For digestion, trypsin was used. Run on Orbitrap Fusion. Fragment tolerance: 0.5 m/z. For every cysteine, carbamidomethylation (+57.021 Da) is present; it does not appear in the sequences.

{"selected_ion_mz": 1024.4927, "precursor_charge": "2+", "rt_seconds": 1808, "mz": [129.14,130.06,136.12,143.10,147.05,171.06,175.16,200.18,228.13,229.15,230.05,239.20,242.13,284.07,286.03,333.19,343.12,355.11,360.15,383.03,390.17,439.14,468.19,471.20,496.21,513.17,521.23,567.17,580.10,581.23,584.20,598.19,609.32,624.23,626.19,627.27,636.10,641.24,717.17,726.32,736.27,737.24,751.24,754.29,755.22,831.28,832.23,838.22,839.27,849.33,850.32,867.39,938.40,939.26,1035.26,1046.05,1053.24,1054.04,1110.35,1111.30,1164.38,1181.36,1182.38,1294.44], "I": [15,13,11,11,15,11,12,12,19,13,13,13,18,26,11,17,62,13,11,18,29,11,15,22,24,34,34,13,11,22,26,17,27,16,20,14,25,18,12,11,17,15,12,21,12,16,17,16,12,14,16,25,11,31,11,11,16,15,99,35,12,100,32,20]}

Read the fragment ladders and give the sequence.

The precursor appears at m/z 1024.4927 with charge 2+; its neutral mass is 2046.971 Da.

y fragments, read from the C-terminus, starting with one water and one proton (19.018):
y1 147.05: +128.03 = K/Q
y2 333.19: +186.14 = W
y3 390.17: +56.98 = G
y4 521.23: +131.06 = M
y5 636.10: +114.87 = D
y6 751.24: +115.14 = D
y7 838.22: +86.98 = S
y8 939.26: +101.04 = T
y9 1053.24: +113.98 = N
y10 1110.35: +57.11 = G
y11 1181.36: +71.01 = A
y12 1294.44: +113.08 = L/I
Interval from the last y ion to the full peptide (MH+): 753.54 = an unassigned stretch

Reading the b ions from the N-terminus, with a proton (1.007) as the start:
b2 171.06: +170.05 = possibly A + V, or G + L/I
b3 284.07: +113.01 = L/I
b5 513.17: +229.10 = possibly D + N, or K/Q + T
b6 626.19: +113.02 = L/I
b7 754.29: +128.10 = K/Q
b8 867.39: +113.10 = L/I
b9 938.40: +71.01 = A

Result: <gap 170.05>L<gap 229.10>L(K/Q)LAGNTSDDMGW(K/Q), incomplete where a mass is shown. Any L could be I.

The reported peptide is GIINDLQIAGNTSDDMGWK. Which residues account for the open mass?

- GI: calculated 170.106, observed 170.05
- ND: calculated 229.070, observed 229.10
Peptide mass: 2046.968 Da (calculated).

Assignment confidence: 0.99
Peaks accounted for: 143.10 = a2; 147.05 = y1; 171.06 = b2; 284.07 = b3; 333.19 = y2; 390.17 = y3; 496.21 = b5-NH3; 513.17 = b5; 521.23 = y4; 598.19 = a6; 626.19 = b6; 636.10 = y5; 726.32 = a7; 736.27 = b7-H2O; 751.24 = y6; 754.29 = b7; 755.22 = b7 isotope; 838.22 = y7; 849.33 = b8-H2O; 850.32 = b8-NH3; 867.39 = b8; 938.40 = b9; 939.26 = y8; 1053.24 = y9; 1110.35 = y10; 1111.30 = y10 isotope; 1164.38 = y11-NH3; 1181.36 = y11; 1182.38 = y11 isotope; 1294.44 = y12